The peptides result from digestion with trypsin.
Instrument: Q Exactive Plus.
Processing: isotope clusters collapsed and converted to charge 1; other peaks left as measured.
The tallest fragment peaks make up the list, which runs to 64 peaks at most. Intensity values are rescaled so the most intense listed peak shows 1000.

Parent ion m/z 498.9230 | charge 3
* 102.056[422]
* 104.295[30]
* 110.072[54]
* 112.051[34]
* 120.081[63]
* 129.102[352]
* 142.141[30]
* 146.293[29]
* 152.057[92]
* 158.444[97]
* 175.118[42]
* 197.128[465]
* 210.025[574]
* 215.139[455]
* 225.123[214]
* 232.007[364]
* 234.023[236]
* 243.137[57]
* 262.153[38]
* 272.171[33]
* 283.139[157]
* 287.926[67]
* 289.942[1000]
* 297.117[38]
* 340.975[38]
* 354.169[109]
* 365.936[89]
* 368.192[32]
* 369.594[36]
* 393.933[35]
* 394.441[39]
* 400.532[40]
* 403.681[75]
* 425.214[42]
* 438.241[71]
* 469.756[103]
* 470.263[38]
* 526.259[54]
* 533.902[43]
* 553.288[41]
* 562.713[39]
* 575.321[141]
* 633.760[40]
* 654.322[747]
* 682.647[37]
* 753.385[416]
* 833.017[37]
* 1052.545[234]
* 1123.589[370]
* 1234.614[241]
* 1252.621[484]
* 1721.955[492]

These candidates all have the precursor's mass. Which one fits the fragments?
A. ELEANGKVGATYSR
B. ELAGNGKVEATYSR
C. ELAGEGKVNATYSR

A
In terms of matched b and y ions, the counts are 11 for A, 6 for B and 7 for C.

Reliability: very high
Peaks accounted for: 175.12 y_1, 262.15 y_2, 425.21 y_3, 526.26 y_4, 654.32 y_6, 753.39 y_7, 469.76 y_9++, 1052.55 y_10, 1123.59 y_11, 1252.62 y_12, 243.14 b_2, 368.19 y_7-H2O++, 553.29 y_11-H2O++, 1234.61 y_12-H2O, 225.12 b_2-H2O, 354.17 b_3-H2O, 102.06 a_1, 215.14 a_2